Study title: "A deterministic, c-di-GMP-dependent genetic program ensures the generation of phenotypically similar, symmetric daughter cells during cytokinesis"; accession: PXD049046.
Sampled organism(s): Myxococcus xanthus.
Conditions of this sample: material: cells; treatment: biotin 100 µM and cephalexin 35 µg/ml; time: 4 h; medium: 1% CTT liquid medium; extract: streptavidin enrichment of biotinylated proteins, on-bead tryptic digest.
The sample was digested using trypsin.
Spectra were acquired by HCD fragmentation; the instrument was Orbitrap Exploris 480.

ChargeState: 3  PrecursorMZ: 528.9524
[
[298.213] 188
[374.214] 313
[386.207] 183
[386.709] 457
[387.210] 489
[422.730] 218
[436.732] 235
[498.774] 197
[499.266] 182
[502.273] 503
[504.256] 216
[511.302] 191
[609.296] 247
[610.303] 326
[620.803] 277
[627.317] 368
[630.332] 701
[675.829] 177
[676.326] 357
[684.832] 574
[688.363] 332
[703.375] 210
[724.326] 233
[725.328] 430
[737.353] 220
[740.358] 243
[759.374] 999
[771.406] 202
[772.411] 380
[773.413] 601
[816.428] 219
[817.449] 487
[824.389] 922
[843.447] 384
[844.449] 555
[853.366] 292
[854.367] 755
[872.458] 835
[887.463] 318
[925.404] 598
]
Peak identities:
b4 499.266
b5-NH3 610.303
b5 627.317
y6 703.375
Potential peptides:
#1 RVDQQLAAAKEEAR: 0.60
#2 something unlisted: 0.40